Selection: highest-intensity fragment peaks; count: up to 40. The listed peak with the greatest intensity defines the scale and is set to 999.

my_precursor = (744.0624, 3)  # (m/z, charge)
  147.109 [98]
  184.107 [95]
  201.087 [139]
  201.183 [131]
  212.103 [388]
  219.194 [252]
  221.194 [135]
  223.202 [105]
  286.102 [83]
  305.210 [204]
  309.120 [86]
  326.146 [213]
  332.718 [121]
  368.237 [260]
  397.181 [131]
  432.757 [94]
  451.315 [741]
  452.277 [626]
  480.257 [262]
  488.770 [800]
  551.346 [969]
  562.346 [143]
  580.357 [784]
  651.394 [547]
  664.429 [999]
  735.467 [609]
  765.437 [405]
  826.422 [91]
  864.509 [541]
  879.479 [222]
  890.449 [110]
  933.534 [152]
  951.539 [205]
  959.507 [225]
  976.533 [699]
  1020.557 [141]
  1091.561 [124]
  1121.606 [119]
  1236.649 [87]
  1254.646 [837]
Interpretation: [iTRAQ8plex]-FVIAESSTDPNNAEK[iTRAQ8plex] - confident, 99%
Mods: an iTRAQ 8-plex tag on the N-terminus and an iTRAQ 8-plex tag on K15
Calculated mass: 2229.1739 Da
Precursor error: -3.8 ppm
Intensity explained: 87%
Bond coverage: 13 of 14
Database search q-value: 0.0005
Observed mass: 2229.165 Da
Order not fixed by the main ion series: S7-T8
Marked peaks: y1 at 451.315; y2 at 580.357; y3 at 651.394; y4 at 765.437; y5 at 879.479; y6 at 976.533; y6++ at 488.770; y7 at 1091.561; b1 at 452.277; b2 at 551.346; b3 at 664.429; b4 at 735.467; b5 at 864.509; b6 at 951.539; b9 at 1254.646; y2-H2O at 562.346; y6-NH3 at 959.507; y6-NH3++ at 480.257; b6-H2O at 933.534; b7-H2O at 1020.557; b8-H2O at 1121.606; internal-PN-CO at 184.107; internal-AE at 201.087; internal-PN at 212.103; internal-PNN at 326.146; internal-PNNA at 397.181; whole tag at 305.210

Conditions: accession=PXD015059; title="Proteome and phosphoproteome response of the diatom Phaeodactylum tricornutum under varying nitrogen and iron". Source organism: Phaeodactylum tricornutum. Recorded for this sample: material: cells. Cleavage enzyme: trypsin. Measured on LTQ Orbitrap Velos.